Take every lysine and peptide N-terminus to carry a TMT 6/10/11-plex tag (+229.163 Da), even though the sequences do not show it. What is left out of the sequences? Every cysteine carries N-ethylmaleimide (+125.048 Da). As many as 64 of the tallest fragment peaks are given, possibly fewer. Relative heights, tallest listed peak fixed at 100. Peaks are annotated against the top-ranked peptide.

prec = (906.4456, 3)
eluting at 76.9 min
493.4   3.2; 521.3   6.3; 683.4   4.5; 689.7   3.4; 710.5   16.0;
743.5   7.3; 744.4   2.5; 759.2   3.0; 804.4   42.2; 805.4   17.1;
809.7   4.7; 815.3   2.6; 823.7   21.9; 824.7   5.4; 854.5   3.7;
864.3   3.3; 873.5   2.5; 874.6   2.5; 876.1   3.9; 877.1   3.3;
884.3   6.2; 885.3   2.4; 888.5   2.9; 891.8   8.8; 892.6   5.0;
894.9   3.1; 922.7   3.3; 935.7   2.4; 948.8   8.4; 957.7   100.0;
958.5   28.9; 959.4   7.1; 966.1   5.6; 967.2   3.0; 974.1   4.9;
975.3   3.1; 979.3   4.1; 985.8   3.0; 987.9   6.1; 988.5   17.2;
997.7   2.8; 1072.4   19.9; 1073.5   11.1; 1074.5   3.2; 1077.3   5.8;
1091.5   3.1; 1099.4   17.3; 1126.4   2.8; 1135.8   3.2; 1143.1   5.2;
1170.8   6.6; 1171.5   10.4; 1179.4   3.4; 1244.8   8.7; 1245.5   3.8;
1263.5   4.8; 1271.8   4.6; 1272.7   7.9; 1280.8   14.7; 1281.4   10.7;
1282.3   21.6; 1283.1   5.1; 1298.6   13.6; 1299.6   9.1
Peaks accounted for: 743.5 [y6]; 874.6 [y7]; 1072.4 [y9]; 1298.6 [y11]; 957.7 [y15++]; 1099.4 [y18++]; 1171.5 [y20++]; 521.3 [b3]; 804.4 [b6]; 710.5 [b10++]; 823.7 [b12++]; 922.7 [b14++]; 1135.8 [b18++]; 873.5 [b7-H2O]; 493.4 [a3]; 948.8 [y15-H2O++ or y15-NH3++]; 744.4 [y6 M+1]; 805.4 [b6 M+1]; 1073.5 [y9 M+1]; 1299.6 [y11 M+1]
Candidates:
  FGSPADSWWRPEPTMPPTSWR	0.99
PTMs: only the fixed ones
Molecular formula: C123[13C]4H178N31[15N]O33S
Theoretical neutral mass: 2716.3059 Da
Error: +3.3 ppm
Share of listed intensity explained: 54%

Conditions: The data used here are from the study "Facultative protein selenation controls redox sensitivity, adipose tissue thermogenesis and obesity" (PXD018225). Organism(s): Mus musculus. Digestion: trypsin. Acquisition details: instrument LTQ Orbitrap Velos, fragmentation CID. Fragment tolerance: 0.5 m/z.